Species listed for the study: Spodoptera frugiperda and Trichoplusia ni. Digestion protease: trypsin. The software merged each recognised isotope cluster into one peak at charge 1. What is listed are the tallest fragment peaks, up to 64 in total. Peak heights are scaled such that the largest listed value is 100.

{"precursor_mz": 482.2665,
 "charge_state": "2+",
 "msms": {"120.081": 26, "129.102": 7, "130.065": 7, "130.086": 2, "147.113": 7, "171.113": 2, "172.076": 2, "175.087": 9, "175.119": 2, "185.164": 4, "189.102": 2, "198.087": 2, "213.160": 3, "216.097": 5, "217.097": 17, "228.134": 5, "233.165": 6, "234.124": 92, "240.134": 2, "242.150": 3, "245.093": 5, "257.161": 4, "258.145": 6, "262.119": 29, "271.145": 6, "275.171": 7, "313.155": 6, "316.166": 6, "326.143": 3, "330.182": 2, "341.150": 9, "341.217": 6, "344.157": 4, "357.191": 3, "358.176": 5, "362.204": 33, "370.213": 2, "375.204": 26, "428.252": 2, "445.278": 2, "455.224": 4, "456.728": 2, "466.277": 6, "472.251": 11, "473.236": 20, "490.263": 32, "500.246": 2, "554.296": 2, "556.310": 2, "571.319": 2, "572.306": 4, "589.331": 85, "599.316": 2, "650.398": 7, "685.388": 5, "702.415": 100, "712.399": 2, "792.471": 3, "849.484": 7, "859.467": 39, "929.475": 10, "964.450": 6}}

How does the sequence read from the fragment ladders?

Precursor neutral mass is 962.518 Da (m/z 482.2665, charge state 2+).

Beginning at water plus a proton (19.018), read the y ions from the C-terminus:
y1 147.113: +128.095 = K
y2 275.171: +128.058 = Q
y3 362.204: +87.033 = S
y4 490.263: +128.059 = Q
y5 589.331: +99.068 = V
y6 702.415: +113.084 = L/I
y7 849.484: +147.069 = F
Final y -> MH+: 114.04 = N

b series | from N-terminus | start H+ (1.007):
b2 262.119: +261.112 = a gap consistent with F + N
b3 375.204: +113.085 = L/I

We match the spectrum to NFLVQSQK, calculated mass 962.519 Da. The steps do not tell L from I, so the letters chosen there are not shown by the ladders.

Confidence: 0.99
Peak identities: 147.113 -> y1 | 275.171 -> y2 | 362.204 -> y3 | 490.263 -> y4 | 589.331 -> y5 | 702.415 -> y6 | 849.484 -> y7 | 262.119 -> b2 | 375.204 -> b3 | 129.102 -> y1-H2O | 130.086 -> y1-NH3 | 257.161 -> y2-H2O | 258.145 -> y2-NH3 | 472.251 -> y4-H2O | 473.236 -> y4-NH3 | 571.319 -> y5-H2O | 572.306 -> y5-NH3 | 685.388 -> y6-NH3 | 245.093 -> b2-NH3 | 357.191 -> b3-H2O | 358.176 -> b3-NH3 | 234.124 -> a2 | 185.164 -> internal LV-CO | 198.087 -> internal QS-H2O | 213.160 -> internal LV | 216.097 -> internal QS | 228.134 -> internal VQ | 341.217 -> internal LVQ | 344.157 -> internal QSQ | 428.252 -> internal LVQS | 120.081 -> F immonium